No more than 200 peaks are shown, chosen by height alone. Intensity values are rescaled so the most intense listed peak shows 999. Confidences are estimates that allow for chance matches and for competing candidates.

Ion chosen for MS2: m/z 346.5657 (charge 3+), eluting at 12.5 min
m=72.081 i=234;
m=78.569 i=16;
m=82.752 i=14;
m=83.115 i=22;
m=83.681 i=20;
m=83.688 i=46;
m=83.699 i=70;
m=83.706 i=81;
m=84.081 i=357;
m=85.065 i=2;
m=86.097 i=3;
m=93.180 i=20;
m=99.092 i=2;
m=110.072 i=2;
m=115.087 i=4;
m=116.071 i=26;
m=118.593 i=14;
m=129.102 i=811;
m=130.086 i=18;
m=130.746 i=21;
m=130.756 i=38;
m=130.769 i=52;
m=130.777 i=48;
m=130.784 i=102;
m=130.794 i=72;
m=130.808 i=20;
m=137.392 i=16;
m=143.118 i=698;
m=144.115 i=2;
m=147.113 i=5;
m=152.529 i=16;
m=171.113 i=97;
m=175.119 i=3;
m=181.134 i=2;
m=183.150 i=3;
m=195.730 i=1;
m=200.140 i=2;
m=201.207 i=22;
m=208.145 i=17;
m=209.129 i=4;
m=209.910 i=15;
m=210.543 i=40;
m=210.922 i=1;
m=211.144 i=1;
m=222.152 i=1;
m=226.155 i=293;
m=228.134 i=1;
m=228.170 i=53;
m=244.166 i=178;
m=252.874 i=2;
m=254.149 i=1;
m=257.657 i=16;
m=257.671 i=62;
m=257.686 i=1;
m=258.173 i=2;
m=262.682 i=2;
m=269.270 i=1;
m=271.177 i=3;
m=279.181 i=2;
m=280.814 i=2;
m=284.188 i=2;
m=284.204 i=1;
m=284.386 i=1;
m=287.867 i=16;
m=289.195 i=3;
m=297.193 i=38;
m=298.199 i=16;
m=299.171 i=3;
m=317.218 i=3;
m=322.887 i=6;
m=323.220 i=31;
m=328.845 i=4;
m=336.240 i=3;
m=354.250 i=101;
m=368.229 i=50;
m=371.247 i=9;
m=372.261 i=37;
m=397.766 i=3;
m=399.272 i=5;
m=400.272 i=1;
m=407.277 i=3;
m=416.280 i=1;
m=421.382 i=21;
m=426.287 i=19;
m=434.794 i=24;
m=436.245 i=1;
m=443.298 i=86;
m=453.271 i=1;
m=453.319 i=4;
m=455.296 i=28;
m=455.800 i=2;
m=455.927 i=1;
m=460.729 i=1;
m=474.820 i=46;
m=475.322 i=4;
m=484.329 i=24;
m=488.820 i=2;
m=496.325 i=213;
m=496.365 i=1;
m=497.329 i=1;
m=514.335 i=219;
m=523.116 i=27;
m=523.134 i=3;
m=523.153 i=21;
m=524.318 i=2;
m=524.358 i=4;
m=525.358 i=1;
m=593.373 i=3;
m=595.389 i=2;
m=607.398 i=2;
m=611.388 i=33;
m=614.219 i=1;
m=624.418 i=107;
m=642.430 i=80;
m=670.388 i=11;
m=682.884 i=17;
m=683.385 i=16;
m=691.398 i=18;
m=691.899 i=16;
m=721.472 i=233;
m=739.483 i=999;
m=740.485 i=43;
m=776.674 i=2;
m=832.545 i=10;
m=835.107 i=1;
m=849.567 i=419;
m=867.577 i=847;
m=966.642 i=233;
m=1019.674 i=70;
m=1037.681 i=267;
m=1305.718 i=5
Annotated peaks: 147.113 y1+; 244.166 y2+; 372.261 y3+; 443.298 y4+; 222.152 y4++; 514.335 y5+; 257.671 y5++; 642.430 y6+; 739.483 y7+; 867.577 y8+; 966.642 y9+; 322.887 y9+++; 171.113 b2+; 524.358 b5+; 262.682 b5++; 595.389 b6+; 397.766 b8++; 129.102 y1-H2O+; 130.086 y1-NH3+; 226.155 y2-H2O+; 354.250 y3-H2O+; 289.195 b6-H2O++; 143.118 a2+; 496.365 a5+; 1037.681 p+; 200.140 int(KA); 228.170 int(VK); 271.177 int(KAA); 297.193 int(PKA); 368.229 int(PKAA); 399.272 int(KAAK); 453.319 int(VKPK); 496.325 int(PKAAK); 593.373 int(PKAAKP); 72.081 immonium V; 84.081 immonium K-NH3; 258.173 y5++ isotope; 298.199 int(PKA) isotope; 400.272 int(KAAK) isotope; 497.329 int(PKAAK) isotope; 525.358 b5+ isotope; 740.485 y7+ isotope
Assignment: AVKPKAAKPK 99%
Mods: none
Elemental formula: C48H88N14O11
Calculated mass: 1036.6757 Da
Error: -0.4 ppm
Explained intensity: 74%
Backbone bonds with an ion: 9 of 9
Precursor neutral mass: 1036.675 Da
Order taken from the database: none

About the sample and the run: Species sampled: Homo sapiens. Conditions of this sample: material: lung tumor tissue; clinical group: non-small cell lung carcinoma; extract: MHC class I immunoprecipitation (W6/32), eluted peptides. Digestion: none; peptides measured without protease treatment. The instrument was orbitrap.